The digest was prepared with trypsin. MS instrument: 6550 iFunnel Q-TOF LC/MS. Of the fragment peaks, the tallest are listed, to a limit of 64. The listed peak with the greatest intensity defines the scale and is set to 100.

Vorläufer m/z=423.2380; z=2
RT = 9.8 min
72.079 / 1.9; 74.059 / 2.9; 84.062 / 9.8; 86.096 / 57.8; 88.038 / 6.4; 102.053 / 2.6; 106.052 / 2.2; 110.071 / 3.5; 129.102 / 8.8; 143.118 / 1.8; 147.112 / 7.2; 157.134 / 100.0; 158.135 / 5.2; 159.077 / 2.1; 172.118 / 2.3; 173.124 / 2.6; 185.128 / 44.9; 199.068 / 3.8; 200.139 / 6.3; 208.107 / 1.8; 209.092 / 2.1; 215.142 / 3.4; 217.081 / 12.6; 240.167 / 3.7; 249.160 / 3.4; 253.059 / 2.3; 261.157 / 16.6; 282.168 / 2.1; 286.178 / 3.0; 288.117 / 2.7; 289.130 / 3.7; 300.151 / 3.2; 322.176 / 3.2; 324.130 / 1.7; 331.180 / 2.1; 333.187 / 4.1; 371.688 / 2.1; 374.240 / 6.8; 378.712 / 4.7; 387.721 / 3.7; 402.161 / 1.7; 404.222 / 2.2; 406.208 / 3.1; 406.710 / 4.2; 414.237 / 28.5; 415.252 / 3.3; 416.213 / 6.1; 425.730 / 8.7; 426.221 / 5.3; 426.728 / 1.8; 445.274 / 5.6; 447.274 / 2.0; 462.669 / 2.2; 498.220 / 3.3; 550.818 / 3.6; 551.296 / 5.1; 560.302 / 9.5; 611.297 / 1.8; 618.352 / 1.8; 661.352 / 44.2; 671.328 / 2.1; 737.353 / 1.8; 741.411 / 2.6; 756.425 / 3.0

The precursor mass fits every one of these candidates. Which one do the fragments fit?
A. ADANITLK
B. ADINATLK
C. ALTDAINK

C

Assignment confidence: confident
Fragment annotation: y1 (147.112) | y2 (261.157) | y3 (374.240) | y4 (445.274) | y5 (560.302) | y6 (661.352) | y6++ (331.180) | y7++ (387.721) | b2 (185.128) | b3 (286.178) | y1-H2O (129.102) | y6-H2O++ (322.176) | y7-H2O (756.425) | y7-H2O++ (378.712) | a2 (157.134) | parent-H2O++ (414.237) | internal TD (217.081) | internal TDA (288.117) | imm(T) (74.059) | imm(L/I) (86.096) | imm(D) (88.038) | a2 isotope (158.135)